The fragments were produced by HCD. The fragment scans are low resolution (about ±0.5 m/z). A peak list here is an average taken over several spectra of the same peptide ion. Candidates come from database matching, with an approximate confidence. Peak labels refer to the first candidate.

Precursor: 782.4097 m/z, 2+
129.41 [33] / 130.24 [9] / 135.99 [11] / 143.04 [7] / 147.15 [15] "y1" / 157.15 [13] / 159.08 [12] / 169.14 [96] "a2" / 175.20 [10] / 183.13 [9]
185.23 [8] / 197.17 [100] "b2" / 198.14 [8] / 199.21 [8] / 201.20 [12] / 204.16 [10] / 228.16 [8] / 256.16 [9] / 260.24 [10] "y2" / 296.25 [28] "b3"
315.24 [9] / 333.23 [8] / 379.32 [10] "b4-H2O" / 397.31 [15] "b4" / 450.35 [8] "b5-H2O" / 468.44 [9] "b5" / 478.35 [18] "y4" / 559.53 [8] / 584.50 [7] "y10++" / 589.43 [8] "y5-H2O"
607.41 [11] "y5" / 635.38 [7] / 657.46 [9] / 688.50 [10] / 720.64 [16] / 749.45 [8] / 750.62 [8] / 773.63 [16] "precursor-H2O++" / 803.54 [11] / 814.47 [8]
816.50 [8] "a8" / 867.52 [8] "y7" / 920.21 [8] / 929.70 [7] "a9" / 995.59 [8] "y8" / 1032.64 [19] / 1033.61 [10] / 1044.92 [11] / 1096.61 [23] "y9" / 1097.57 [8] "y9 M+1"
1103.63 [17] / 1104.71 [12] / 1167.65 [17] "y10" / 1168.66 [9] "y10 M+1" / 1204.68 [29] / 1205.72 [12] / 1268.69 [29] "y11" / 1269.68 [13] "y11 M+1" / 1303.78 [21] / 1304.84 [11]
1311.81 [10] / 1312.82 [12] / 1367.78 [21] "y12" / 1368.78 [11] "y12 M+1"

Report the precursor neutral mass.
Computed: 1562.805 Da. Method: (m/z − 1.00728) × 2.

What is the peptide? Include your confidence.
PVVTATQM(ox)LESMIK [99%]

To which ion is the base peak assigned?
Peak m/z 197.17 -> b2: the first 2 residues (PV), charge 1+.

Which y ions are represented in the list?
y1, y2, y4, y5, y7, y8, y9, y10, y11 and y12.

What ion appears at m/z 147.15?
m/z 147.15: y1, the last residue (K), charge 1+.